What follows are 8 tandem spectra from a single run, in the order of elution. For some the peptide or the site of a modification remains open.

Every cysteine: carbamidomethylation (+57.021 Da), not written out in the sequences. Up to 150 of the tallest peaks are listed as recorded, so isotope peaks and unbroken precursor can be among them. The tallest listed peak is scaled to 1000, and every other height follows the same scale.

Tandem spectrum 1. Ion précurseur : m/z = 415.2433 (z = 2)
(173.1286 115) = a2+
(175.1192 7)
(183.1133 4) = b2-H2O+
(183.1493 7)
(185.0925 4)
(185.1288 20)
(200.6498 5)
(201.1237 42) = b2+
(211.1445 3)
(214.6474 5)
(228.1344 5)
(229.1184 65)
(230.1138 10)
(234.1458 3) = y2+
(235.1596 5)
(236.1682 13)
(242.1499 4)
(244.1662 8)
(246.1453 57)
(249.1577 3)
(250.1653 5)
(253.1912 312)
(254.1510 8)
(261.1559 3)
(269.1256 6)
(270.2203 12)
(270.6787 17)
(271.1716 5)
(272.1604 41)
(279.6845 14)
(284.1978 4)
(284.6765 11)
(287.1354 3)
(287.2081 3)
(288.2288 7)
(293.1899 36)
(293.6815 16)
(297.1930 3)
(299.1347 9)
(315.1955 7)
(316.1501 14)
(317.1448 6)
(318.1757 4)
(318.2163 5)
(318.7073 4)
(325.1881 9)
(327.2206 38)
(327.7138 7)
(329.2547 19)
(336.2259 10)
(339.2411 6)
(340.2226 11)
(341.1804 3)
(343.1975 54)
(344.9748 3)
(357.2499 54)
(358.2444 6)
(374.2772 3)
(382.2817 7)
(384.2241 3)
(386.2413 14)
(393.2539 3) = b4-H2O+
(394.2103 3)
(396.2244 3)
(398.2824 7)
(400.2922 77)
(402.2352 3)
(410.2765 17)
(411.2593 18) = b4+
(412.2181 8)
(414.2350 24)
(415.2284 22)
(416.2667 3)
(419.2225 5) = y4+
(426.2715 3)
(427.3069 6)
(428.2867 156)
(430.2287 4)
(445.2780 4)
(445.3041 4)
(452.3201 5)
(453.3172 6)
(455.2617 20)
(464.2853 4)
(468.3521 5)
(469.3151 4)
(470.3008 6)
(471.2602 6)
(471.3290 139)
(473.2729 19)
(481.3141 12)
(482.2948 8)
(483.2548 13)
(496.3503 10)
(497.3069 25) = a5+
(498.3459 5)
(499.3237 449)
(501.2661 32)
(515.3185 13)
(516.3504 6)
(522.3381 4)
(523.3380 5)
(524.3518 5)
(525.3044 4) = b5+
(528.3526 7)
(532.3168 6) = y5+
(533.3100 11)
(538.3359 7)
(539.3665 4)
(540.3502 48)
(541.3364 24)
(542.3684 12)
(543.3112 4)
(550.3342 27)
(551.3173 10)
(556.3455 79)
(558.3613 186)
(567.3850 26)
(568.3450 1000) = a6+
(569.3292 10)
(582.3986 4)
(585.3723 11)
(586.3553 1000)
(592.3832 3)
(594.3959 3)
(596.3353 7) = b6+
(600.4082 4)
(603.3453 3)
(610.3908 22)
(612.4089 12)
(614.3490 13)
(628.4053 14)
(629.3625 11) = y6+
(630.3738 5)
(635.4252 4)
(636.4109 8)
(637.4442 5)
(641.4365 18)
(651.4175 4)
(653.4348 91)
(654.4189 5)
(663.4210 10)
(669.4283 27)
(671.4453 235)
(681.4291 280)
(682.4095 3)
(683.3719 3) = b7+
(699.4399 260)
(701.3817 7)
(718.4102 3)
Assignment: TVPLNASK
Probability: 0.80

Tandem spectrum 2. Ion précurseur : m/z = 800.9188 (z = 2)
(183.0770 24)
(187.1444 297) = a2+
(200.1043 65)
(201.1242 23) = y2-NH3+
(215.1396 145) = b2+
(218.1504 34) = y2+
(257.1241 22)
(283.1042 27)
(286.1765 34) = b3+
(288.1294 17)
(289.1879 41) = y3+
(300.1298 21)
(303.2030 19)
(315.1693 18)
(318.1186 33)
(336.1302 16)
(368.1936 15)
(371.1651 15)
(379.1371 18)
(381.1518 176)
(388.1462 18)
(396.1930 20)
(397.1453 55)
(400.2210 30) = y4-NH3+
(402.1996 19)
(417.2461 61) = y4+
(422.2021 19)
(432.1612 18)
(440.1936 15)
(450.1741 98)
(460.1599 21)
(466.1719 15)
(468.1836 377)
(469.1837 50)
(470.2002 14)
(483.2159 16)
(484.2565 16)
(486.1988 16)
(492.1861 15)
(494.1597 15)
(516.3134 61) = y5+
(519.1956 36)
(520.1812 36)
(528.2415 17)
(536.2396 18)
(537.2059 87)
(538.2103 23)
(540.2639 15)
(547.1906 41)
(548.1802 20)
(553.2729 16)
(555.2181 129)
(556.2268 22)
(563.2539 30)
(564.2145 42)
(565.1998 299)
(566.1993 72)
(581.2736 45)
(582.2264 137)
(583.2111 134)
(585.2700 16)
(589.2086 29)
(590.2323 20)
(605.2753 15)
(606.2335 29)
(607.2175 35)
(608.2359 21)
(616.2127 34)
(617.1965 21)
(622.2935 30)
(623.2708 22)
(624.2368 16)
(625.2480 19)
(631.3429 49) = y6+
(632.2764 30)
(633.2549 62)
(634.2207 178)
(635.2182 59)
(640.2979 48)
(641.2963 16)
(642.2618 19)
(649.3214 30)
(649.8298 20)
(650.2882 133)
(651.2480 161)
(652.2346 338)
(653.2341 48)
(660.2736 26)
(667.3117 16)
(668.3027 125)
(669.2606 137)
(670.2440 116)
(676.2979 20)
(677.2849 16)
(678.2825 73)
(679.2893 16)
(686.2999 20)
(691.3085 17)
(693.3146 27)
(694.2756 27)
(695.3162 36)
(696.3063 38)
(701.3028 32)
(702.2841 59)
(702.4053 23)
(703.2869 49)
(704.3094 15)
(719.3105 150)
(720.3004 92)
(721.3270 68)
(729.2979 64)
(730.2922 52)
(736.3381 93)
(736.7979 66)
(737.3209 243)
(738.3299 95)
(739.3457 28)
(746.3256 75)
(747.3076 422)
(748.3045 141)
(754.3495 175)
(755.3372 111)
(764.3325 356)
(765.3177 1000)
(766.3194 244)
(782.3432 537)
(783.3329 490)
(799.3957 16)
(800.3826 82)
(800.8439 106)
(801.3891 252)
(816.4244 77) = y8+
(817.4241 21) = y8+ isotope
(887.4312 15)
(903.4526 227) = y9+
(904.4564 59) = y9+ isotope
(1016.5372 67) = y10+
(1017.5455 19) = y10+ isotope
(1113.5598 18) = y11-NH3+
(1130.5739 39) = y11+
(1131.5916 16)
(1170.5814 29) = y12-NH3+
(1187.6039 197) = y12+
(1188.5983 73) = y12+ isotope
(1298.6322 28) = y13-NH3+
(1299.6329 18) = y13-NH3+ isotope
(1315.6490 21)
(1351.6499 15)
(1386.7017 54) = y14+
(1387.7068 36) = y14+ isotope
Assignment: TIAQGNLSNADVQAAK
Probability: 0.99
Intensity explained: 15%

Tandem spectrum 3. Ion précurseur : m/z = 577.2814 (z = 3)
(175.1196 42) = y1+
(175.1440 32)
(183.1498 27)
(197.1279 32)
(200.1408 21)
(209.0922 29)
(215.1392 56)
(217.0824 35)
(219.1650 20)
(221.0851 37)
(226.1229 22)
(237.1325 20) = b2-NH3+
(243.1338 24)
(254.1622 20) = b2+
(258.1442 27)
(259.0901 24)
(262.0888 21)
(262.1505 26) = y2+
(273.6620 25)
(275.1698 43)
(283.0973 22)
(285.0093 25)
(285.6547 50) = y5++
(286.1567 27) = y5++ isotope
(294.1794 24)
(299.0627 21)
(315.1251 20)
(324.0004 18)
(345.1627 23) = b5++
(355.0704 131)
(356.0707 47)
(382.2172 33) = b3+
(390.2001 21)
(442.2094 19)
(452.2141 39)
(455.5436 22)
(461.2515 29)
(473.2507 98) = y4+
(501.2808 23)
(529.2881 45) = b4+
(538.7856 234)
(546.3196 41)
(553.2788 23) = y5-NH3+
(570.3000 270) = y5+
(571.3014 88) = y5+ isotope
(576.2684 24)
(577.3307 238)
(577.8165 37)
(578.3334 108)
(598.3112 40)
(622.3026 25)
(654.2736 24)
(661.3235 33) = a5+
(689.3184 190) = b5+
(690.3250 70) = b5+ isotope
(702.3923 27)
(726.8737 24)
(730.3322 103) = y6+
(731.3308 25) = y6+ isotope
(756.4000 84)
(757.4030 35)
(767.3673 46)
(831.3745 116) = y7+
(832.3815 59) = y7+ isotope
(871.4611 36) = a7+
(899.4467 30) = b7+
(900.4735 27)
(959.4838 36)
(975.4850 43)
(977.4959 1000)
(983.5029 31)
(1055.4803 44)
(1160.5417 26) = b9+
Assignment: RPQFCPLTCPPNSR
Probability: 0.99
Intensity explained: 32%

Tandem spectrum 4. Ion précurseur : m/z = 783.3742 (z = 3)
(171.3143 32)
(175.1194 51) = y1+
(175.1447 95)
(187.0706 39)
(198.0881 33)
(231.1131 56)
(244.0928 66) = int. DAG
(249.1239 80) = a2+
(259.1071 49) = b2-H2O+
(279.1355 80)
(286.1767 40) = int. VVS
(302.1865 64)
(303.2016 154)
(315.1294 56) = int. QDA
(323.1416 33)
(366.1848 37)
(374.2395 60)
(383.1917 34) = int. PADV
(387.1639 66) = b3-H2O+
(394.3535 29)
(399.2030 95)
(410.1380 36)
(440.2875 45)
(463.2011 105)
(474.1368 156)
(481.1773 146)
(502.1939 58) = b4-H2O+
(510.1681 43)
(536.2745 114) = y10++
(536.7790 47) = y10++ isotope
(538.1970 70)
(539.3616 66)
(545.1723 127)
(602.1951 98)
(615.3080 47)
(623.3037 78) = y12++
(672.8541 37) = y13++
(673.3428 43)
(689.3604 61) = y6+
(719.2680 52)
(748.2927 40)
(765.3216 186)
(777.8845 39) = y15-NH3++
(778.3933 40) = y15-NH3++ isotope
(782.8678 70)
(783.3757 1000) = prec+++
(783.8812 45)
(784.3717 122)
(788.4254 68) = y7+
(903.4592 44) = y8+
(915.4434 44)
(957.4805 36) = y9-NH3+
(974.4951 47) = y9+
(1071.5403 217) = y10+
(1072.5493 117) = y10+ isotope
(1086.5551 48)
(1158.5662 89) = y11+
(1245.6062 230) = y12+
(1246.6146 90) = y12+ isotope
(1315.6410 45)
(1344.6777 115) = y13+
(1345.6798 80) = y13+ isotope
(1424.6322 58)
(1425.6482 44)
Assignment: EFQDAGEQVVSSPADVAEKADR
Probability: 0.90
Intensity explained: 55%

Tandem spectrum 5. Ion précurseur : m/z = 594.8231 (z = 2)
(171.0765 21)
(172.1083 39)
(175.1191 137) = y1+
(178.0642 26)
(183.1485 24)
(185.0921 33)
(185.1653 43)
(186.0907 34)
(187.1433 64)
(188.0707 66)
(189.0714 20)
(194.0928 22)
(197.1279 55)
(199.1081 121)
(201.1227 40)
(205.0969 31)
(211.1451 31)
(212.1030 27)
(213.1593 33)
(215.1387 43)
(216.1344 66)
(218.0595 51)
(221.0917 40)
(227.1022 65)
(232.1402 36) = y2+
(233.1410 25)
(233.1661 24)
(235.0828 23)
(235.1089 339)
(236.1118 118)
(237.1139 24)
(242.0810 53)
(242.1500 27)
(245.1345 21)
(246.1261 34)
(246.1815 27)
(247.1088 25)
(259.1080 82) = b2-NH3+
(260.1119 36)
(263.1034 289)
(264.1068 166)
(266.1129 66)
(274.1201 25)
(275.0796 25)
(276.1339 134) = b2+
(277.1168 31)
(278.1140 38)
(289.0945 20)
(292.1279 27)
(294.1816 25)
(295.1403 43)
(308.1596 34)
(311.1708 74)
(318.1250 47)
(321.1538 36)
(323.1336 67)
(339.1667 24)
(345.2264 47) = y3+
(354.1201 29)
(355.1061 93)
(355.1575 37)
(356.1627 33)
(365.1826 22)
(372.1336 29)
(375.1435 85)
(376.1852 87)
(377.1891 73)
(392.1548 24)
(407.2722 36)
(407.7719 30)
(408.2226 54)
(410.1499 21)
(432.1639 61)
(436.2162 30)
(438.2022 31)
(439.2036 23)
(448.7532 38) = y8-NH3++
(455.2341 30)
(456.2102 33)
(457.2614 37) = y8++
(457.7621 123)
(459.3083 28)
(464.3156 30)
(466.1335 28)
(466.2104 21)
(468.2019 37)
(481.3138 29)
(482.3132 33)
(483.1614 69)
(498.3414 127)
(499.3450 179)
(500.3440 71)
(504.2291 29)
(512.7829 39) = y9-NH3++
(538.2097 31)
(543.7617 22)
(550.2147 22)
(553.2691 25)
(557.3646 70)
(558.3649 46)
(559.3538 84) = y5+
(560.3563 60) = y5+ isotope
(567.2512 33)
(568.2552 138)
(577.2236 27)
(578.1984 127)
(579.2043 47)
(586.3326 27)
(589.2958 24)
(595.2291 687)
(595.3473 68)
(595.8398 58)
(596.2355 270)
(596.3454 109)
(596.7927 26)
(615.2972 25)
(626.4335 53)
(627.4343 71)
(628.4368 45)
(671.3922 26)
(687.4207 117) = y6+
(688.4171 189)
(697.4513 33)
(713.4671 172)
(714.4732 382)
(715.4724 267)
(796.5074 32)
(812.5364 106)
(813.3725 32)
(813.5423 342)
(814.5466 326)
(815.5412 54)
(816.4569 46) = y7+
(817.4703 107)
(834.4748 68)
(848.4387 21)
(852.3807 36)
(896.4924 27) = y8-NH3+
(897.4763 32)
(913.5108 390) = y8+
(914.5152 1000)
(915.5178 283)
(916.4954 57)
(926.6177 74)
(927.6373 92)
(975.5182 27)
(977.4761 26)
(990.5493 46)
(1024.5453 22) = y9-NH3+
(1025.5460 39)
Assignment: FQPEQTILGR
Probability: 0.90
Intensity explained: 11%
Apparently also in the isolation window: DFIVSKPILR, 2+, precursor 594.36. Ions: b2+ (263.1034); b3+ (376.1852); y4+ (498.3414); y5+ (626.4335); y6+ (713.4671); y7+ (812.5364)

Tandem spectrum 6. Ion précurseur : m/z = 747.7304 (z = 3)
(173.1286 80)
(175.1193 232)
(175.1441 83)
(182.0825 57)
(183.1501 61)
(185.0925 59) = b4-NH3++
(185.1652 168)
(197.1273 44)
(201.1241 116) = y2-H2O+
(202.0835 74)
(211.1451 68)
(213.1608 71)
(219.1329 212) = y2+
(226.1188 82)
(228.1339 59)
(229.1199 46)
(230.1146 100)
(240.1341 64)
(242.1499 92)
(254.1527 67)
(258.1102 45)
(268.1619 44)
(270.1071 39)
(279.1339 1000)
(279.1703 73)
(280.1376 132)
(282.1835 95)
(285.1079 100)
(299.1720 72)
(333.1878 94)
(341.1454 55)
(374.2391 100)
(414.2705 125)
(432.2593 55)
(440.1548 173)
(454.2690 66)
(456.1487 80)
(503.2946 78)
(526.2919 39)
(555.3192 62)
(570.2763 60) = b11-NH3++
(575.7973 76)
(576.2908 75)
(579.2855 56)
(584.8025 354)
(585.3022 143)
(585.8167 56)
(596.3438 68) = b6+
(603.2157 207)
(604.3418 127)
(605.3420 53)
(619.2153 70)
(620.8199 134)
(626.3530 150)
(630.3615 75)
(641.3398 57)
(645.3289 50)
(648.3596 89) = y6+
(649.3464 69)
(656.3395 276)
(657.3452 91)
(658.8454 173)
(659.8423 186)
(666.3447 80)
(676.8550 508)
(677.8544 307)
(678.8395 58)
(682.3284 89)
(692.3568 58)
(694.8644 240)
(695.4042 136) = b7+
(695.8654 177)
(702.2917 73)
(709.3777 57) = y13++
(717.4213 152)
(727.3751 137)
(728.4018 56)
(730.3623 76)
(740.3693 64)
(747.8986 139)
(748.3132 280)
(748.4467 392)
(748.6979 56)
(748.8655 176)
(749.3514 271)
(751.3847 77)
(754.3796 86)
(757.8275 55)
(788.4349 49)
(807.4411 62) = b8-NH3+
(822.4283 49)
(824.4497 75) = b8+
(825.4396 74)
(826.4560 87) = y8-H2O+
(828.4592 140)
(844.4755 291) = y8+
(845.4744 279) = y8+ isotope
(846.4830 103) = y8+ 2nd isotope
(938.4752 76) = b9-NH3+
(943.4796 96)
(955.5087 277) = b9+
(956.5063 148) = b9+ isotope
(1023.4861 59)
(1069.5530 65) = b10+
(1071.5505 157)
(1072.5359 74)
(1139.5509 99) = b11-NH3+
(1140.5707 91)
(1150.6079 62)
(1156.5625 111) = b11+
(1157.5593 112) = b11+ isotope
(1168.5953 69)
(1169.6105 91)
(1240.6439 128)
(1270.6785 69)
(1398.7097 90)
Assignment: AEKGPIVEMNSIQPVKETATV
Probability: 0.90
Intensity explained: 19%

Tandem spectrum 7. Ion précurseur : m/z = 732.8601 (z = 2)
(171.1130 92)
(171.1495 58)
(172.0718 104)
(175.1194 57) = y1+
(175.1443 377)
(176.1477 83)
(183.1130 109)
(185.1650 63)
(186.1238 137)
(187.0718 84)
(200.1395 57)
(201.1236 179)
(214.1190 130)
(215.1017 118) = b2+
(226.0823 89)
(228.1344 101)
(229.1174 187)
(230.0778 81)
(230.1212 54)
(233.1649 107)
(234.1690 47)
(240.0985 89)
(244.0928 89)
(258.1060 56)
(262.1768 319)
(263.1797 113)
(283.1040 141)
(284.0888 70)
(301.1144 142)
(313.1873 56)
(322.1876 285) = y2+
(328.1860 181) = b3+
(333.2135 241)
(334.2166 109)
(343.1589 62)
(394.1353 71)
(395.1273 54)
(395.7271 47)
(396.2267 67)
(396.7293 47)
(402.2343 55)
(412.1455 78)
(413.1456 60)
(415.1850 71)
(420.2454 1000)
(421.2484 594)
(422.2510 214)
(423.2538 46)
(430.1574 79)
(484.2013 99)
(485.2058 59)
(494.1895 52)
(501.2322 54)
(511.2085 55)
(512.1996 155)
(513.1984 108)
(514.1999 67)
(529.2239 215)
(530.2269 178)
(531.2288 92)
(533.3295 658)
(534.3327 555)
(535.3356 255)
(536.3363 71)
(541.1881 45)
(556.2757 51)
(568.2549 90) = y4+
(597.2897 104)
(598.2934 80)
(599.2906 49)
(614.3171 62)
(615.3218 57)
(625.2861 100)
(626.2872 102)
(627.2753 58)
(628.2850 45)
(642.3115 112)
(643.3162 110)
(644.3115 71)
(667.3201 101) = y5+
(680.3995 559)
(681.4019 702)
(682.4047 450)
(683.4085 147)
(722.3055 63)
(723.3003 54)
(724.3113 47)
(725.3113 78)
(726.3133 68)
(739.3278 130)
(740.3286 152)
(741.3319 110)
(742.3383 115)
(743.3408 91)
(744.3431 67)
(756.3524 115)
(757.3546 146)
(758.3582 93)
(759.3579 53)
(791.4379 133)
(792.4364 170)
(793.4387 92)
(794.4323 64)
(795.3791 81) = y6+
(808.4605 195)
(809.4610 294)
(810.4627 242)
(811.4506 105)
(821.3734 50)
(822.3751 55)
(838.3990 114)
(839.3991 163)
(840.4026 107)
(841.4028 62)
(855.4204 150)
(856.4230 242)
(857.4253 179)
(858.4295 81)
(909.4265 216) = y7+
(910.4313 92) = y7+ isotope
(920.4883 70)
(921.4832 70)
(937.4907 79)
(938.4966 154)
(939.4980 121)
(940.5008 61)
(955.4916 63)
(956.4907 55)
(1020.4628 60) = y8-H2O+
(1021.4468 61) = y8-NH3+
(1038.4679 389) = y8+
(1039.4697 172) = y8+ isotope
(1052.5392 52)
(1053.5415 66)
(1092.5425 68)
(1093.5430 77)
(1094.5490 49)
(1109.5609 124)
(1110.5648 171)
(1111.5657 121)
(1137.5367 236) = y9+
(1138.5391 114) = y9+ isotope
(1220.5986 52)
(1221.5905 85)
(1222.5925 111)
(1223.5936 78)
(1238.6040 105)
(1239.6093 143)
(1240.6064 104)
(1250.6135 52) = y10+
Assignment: VDIVENQVMDFR
Probability: 0.90
Intensity explained: 12%

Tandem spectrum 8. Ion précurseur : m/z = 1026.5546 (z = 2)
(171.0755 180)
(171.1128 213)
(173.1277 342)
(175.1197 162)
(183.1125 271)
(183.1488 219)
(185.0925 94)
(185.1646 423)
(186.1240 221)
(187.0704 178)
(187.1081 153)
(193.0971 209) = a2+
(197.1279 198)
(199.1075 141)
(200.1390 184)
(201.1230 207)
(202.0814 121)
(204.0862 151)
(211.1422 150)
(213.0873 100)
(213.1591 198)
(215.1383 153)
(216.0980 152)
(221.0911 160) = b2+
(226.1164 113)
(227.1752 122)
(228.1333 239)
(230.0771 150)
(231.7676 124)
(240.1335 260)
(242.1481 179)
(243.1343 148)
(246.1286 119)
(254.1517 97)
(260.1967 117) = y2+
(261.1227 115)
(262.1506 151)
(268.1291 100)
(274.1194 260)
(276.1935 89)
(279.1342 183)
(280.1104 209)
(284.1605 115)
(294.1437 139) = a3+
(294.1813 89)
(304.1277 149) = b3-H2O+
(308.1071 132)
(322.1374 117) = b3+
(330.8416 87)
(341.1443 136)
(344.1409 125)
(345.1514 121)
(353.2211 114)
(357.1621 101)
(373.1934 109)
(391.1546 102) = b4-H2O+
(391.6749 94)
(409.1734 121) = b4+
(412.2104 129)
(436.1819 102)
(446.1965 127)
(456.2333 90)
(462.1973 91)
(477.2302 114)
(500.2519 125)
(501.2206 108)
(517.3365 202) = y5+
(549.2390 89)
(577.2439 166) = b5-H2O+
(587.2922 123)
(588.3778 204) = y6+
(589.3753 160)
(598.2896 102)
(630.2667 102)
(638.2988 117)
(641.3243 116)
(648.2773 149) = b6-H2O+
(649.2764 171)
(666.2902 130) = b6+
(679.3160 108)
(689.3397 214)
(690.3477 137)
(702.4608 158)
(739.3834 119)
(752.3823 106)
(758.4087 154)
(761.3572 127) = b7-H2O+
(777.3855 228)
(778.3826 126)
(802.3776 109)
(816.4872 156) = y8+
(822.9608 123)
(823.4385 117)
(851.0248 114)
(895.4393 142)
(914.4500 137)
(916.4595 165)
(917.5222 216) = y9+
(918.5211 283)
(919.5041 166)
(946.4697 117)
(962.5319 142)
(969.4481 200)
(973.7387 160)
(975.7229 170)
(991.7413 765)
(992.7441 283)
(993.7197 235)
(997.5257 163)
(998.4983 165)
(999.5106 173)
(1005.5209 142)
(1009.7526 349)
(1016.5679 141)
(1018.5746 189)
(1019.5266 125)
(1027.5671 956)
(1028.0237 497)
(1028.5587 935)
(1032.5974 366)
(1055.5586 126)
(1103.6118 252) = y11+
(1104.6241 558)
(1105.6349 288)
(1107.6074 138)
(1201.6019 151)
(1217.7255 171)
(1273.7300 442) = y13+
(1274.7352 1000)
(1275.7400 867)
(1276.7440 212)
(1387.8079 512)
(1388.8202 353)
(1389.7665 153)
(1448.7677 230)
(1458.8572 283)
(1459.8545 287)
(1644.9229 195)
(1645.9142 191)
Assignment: GYTSWAIGLSVTDLAGSILK
Probability: 0.99
Intensity explained: 11%

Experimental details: Sample source (organism): Mustela nigripes. Semen from wild and captive black-footed ferrets kept on different diets (wild prairie dog diet, control horsemeat diet, vitamin E supplemented diet, carcass diet) was profiled by proteomics and transcriptomics to explore links between diet, captivity and fertility. For proteomics, semen from animals of the same diet group was pooled because protein amounts were small. Conditions of this sample: material: semen (pooled by diet group); method: C18 nanoLC 60 min, Orbitrap Exploris 480, data-dependent acquisition. Enzyme: trypsin.